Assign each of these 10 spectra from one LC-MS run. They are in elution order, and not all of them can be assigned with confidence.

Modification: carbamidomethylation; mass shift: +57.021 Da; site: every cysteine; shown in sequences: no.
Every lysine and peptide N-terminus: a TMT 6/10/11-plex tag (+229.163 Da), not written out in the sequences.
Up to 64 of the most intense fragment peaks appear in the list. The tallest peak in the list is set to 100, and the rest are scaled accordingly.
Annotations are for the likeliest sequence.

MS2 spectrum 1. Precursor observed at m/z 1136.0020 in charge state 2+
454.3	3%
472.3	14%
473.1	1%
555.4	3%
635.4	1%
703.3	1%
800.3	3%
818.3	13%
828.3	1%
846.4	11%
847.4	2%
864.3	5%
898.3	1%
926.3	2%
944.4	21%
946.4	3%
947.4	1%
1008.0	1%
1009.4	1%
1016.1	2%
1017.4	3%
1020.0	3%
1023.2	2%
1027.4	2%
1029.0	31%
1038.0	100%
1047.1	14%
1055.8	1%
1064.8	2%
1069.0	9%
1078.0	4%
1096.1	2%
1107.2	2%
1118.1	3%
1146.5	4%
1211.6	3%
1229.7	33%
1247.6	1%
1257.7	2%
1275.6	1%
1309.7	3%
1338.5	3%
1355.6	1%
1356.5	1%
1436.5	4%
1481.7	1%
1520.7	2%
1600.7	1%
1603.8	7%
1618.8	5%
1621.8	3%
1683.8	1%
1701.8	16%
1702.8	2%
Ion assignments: y4-H2O = 454.3, y4 = 472.3, y5-H3PO4 = 555.4, b5-H2O = 800.3, b5 = 818.3, y8-H3PO4 = 846.4, y8-H2O = 926.3, y8 = 944.4, b6 = 946.4, b6 isotope = 947.4, b7 = 1017.4, y9-H3PO4 = 1027.4, b8 = 1146.5, b9-H3PO4 = 1229.7, b9-H2O = 1309.7, y12-H3PO4 = 1355.6, y12-H3PO4 isotope = 1356.5, y12-NH3 = 1436.5, b11 = 1481.7, b12-H3PO4 = 1520.7, b12 = 1618.8, b13-H3PO4 = 1701.8, b13-H3PO4 isotope = 1702.8
Suggested sequence: LSSWDQAET[Phospho]PGHT[Phospho]PSLR
Match confidence: tentative
Next best: LSSWDQAET[Phospho]PGHTPS[Phospho]LR [speculative]
These differ only in where the modification sits.

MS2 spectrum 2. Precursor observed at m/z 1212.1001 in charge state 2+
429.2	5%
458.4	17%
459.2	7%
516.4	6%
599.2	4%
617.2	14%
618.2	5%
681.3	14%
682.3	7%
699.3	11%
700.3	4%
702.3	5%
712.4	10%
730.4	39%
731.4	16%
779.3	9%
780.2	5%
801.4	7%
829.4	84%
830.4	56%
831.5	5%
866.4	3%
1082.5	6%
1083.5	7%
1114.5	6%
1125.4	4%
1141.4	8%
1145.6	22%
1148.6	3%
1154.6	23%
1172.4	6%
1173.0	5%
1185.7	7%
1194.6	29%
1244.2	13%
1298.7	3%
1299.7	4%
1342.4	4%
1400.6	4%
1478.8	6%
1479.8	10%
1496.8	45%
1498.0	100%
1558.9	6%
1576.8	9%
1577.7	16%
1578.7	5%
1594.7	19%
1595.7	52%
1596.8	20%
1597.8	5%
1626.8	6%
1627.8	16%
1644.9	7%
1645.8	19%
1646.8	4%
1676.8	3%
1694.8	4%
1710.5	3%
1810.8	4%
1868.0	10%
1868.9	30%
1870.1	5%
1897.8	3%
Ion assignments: b3 = 429.2, y4 = 458.4, y4 isotope = 459.2, b4 = 516.4, b5-H2O = 599.2, b5 = 617.2, b5 isotope = 618.2, y7-H3PO4 = 681.3, a6 = 702.3, b6-H2O = 712.4, b6 = 730.4, b6 isotope = 731.4, y7 = 779.3, y7 isotope = 780.2, a7 = 801.4, b7 = 829.4, b7 isotope = 830.4, y8 = 866.4, b10 = 1082.5, y11 = 1125.4, b12 = 1298.7, y16-H3PO4 = 1496.8, y15 = 1498.0, y16-H2O = 1576.8, y16-NH3 = 1577.7, y16-NH3 isotope = 1578.7, y16 = 1594.7, y17-H3PO4 = 1595.7, y17-H3PO4 isotope = 1596.8, b16-H2O = 1626.8, b16 = 1644.9, y17-NH3 = 1676.8, b19-H3PO4 = 1868.0
Suggested sequence: GAASTLVPGVSETSASPGS[Phospho]PSVR
Match confidence: good

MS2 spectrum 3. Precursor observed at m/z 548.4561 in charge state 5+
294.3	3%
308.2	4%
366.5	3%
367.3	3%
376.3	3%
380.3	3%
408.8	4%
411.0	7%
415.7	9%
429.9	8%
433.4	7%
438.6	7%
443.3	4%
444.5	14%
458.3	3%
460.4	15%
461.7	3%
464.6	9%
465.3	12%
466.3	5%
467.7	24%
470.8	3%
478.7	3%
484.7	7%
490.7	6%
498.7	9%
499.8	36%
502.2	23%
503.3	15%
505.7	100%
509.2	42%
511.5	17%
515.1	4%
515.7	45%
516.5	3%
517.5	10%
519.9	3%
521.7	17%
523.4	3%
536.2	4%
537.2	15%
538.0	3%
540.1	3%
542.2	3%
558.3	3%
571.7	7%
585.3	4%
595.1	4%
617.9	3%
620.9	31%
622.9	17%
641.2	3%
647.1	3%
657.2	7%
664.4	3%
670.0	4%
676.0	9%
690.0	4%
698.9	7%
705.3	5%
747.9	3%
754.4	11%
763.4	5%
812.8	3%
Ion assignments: b1 = 367.3, y1 = 376.3, b6^2 = 429.9, y2 = 433.4, y6^2 = 444.5, b7^2 = 465.3, y8^2 = 537.2, y9^2 = 620.9, b10^2 = 622.9
Suggested sequence: HTFSGVASVES[Phospho]SS[Phospho]GEAFHVGK
Match confidence: tentative
Next best: HTFSGVASVES[Phospho]S[Phospho]SGEAFHVGK [speculative]; HTFSGVASVESS[Phospho]S[Phospho]GEAFHVGK [speculative]
These differ only in where the modification sits.

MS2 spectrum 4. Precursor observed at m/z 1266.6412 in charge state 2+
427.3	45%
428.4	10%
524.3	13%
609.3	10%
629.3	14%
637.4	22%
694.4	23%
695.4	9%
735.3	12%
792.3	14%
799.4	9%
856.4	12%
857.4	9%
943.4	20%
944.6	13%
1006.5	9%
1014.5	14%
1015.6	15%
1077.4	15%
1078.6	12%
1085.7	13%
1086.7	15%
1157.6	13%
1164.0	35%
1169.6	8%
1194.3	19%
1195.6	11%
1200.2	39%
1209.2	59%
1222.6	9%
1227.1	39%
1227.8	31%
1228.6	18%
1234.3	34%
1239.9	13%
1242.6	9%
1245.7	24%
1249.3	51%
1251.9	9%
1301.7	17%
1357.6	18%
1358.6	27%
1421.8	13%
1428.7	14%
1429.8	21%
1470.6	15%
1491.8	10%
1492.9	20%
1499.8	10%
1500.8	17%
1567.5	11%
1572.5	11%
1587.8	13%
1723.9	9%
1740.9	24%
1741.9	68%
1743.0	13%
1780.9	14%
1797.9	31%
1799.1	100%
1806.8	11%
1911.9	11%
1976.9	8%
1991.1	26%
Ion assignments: b3-H3PO4 = 427.3, b3-H3PO4 isotope = 428.4, b4-H3PO4 = 524.3, y7 = 629.3, b5-H3PO4 = 637.4, b6-H3PO4 = 694.4, b6-H3PO4 isotope = 695.4, b5 = 735.3, b6 = 792.3, y9 = 799.4, y10 = 856.4, y11 = 943.4, y11 isotope = 944.6, b10-H3PO4 = 1006.5, y12 = 1014.5, b9-H2O = 1015.6, b11-H3PO4 = 1077.4, b11-H3PO4 isotope = 1078.6, y13 = 1085.7, b11-H2O = 1157.6, y15-H2O = 1195.6, b13-H2O = 1301.7, y17 = 1357.6, b14-H2O = 1358.6, y18 = 1428.7, b17-H3PO4 = 1491.8, y19 = 1499.8, y22-NH3 = 1723.9, y22 = 1740.9, y23-NH3 = 1780.9, y23 = 1797.9, y25-NH3 = 1991.1
Suggested sequence: GAS[Phospho]PLGPGSAAGSGAAASGGLGLGLGGR
Match confidence: good

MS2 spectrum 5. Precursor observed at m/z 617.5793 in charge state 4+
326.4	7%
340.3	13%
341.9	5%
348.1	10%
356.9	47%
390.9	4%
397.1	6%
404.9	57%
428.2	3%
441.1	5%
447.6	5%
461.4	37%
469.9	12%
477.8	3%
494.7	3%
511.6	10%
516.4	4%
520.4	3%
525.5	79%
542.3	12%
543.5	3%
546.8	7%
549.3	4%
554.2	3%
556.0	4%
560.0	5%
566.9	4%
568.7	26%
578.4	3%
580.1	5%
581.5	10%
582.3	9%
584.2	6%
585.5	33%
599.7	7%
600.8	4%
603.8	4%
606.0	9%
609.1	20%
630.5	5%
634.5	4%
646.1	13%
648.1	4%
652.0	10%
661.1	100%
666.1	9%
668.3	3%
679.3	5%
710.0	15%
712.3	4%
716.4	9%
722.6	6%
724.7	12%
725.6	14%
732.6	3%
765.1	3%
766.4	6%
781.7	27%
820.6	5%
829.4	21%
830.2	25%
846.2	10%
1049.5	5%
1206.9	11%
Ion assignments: b5^2 = 340.3, y6-H3PO4^2 = 356.9, b6^2 = 404.9, y4-H3PO4 = 428.2, b7^2 = 461.4, y9-H3PO4^2 = 520.4, b8^2 = 525.5, b4 = 542.3, b4 isotope = 543.5, y10-H3PO4^2 = 556.0, y5-H3PO4 = 584.2, b10^2 = 630.5, y12-H3PO4^2 or y11^2 = 661.1, b11^2 = 666.1, b5 = 679.3, y12^2 = 710.0, y6-H3PO4 = 712.3, b12^2 = 722.6, y14-H3PO4^2 = 781.7, b14^2 = 829.4, y15-H3PO4^2 = 846.2, b8 = 1049.5
Suggested sequence: LAAGHELQPLAIVDQRPS[Phospho]SR
Match confidence: tentative
Next best: LAAGHELQPLAIVDQRPSS[Phospho]R [tentative]
These differ only in where the modification sits.

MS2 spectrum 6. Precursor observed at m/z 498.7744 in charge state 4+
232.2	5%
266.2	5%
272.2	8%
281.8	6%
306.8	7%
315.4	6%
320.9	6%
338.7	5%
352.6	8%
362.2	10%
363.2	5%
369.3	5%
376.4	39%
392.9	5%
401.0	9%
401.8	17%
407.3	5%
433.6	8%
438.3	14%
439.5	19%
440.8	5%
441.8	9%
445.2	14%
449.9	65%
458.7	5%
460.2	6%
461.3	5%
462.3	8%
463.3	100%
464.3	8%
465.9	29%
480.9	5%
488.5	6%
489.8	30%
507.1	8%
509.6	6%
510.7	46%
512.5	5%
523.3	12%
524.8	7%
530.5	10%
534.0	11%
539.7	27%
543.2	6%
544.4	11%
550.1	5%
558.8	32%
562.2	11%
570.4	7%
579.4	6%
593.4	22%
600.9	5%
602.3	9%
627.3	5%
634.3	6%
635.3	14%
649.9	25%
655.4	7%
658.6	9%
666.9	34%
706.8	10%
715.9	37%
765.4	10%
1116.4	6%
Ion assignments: y2^2 = 232.2, y3^2 = 281.8, y4^2 = 338.7, y1 = 376.4, y2-H2O = 445.2, b2 = 460.2, y2 = 463.3, y2 isotope = 464.3, b7^2 = 523.3, b3-H3PO4 = 543.2, y3-H2O = 544.4, b8^2 = 558.8, y3 = 562.2, y9^2 = 579.4, b9-H2O^2 = 593.4, b9^2 = 602.3, b10-H2O^2 = 649.9, b11-H3PO4^2 = 666.9, b11-H2O^2 = 706.8, b11^2 = 715.9, b12^2 = 765.4, b8 = 1116.4
Suggested sequence: TET[Phospho]PPPLASLNVSK
Match confidence: good
Next best: T[Phospho]ETPPPLASLNVSK [speculative]
These differ only in where the modification sits.

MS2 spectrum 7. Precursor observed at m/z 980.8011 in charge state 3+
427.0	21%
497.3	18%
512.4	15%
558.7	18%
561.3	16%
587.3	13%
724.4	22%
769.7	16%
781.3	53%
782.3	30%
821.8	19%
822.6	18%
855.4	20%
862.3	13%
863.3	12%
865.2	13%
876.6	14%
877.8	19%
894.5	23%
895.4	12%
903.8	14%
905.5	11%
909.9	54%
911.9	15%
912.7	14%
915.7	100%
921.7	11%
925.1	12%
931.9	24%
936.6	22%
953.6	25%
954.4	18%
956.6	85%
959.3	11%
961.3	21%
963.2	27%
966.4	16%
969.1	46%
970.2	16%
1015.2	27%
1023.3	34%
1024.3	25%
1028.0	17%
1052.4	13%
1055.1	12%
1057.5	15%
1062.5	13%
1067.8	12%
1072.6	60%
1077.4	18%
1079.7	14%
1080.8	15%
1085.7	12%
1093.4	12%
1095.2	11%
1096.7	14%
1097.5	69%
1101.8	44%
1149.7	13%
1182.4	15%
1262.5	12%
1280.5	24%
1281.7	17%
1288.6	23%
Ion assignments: y5 = 561.3, y6 = 724.4, y7 = 781.3, y7 isotope = 782.3, y15^2 = 821.8, b14^2 = 855.4, y8 = 894.5, y8 isotope = 895.4, y17^2 = 915.7, y18^2 = 959.3, y9 = 1057.5, b18^2 = 1080.8
Suggested sequence: ST[Phospho]GQLNLSTSPINSSSYLGYNSNAR
Match confidence: speculative
Next best: S[Phospho]TGQLNLSTSPINSSSYLGYNSNAR [speculative]; STGQLNLSTS[Phospho]PINSSSYLGYNSNAR [speculative]
These differ only in where the modification sits.

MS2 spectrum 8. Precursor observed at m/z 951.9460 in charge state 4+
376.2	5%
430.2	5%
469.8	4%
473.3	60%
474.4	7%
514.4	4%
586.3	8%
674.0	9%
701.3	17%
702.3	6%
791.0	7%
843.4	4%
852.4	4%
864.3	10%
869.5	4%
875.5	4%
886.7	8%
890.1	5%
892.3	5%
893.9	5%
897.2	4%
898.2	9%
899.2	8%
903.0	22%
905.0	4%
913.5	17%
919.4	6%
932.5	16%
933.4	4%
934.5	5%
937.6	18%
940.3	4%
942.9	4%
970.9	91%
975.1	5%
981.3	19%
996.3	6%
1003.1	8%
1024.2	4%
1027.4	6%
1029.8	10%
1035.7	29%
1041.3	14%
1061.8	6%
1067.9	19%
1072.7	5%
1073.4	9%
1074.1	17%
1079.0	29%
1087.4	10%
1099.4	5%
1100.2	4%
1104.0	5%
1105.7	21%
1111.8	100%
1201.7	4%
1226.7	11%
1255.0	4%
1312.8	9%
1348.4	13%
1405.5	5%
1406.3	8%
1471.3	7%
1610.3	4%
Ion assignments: y1 = 376.2, b2 = 430.2, y2 = 473.3, y2 isotope = 474.4, y3 = 586.3, y4 = 701.3, y4 isotope = 702.3, b15^2 = 843.4, y5 = 864.3, y25-H3PO4^3 = 970.9, b9 = 1027.4, b20-H3PO4^2 = 1099.4, y17^2 = 1104.0, b11 = 1201.7, b21^2 = 1226.7, b22^2 = 1255.0, b23^2 = 1312.8, b24^2 = 1348.4, b25^2 = 1405.5, b26^2 = 1471.3, b28^2 = 1610.3
Suggested sequence: LSPPSSSAASSYSFSDLNS[Phospho]TRGDADMYDLPK
Match confidence: tentative
Next best: LSPPSSSAASSYSFSDLNST[Phospho]RGDADMYDLPK [speculative]; LSPPSSSAASSYSFS[Phospho]DLNSTRGDADMYDLPK [speculative]; LSPPSSSAASSYS[Phospho]FSDLNSTRGDADMYDLPK [speculative]
These differ only in where the modification sits.

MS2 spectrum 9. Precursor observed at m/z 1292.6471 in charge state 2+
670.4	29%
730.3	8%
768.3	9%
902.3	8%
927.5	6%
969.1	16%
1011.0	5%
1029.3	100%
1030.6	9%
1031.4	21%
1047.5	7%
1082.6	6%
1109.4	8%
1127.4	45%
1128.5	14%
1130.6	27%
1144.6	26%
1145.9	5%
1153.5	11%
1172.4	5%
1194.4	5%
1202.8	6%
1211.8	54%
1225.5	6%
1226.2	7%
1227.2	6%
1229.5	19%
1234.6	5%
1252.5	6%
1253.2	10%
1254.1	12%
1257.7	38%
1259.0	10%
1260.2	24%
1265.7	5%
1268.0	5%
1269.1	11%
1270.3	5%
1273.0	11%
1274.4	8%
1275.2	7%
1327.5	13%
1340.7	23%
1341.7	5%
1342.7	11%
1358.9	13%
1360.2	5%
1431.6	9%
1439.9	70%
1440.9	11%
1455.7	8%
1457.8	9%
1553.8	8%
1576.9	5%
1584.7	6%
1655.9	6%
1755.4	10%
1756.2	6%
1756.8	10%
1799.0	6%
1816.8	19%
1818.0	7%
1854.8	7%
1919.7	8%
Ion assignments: y6-H3PO4 = 670.4, b4 = 730.3, y6 = 768.3, b6 = 902.3, y9-H3PO4 = 1029.3, b7 = 1031.4, y9 = 1127.4, b8 = 1144.6, y11-H3PO4 = 1229.5, b9 = 1257.7, y11 = 1327.5, b10-H2O = 1340.7, b10-H2O isotope = 1341.7, y12-H3PO4 = 1342.7, b10 = 1358.9, b11-H2O = 1439.9, b11-H2O isotope = 1440.9, y13-H3PO4 = 1455.7, b11 = 1457.8, y13 = 1553.8, y14-H3PO4 = 1584.7, y15-H3PO4 = 1655.9, y16-H3PO4 = 1756.8, b14-H2O = 1799.0, b14 = 1816.8, b14 isotope = 1818.0, y16 = 1854.8, y17-H3PO4 = 1919.7
Suggested sequence: HSLYTAELITVPFDSES[Phospho]PIR
Match confidence: good
Next best: HSLYTAELITVPFDS[Phospho]ESPIR [speculative]
These differ only in where the modification sits.

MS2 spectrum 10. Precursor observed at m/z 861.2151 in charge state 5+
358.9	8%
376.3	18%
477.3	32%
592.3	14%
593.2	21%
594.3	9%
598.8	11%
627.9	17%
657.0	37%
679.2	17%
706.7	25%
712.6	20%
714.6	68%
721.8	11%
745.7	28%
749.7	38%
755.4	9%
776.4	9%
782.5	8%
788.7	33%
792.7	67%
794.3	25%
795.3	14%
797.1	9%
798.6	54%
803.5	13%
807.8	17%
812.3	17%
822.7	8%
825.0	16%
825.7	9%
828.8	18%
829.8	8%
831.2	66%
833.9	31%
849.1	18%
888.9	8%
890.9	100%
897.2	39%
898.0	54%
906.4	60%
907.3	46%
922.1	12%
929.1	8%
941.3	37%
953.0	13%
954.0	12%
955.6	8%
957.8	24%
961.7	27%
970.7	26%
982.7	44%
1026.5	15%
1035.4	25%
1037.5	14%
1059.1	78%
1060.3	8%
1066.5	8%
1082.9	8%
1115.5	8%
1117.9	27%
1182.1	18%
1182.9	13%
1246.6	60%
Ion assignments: b2^2 or b1 = 358.9, y1 = 376.3, y2 = 477.3, y3 = 592.3, b7^2 = 657.0, y4 = 679.2, b8^2 = 714.6, y5-H2O = 776.4, y5 = 794.3, y5 isotope = 795.3, b10^2 = 798.6, b11^2 = 833.9, b12^2 = 890.9, y14^2 = 906.4, y6 = 941.3, b16^2 = 1117.9, b17^2 = 1182.1, b18^2 = 1246.6
Suggested sequence: EKPEEIQDPAALTS[Phospho]DAEQPSGFTFSFFDSDTK
Match confidence: tentative
Next best: EKPEEIQDPAALT[Phospho]SDAEQPSGFTFSFFDSDTK [speculative]; EKPEEIQDPAALTSDAEQPS[Phospho]GFTFSFFDSDTK [speculative]; EKPEEIQDPAALTSDAEQPSGFTFS[Phospho]FFDSDTK [speculative]
These differ only in where the modification sits.

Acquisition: Species: Homo sapiens. The sample: strain: HEK293T; material: cells; extract: phosphopeptide enrichment (Fe-NTA); fraction: 6. The proteins were cleaved with trypsin. Fragmentation: CID; instrument: Orbitrap Fusion Lumos. Low-resolution MS/MS; allow 0.5 m/z on fragment masses.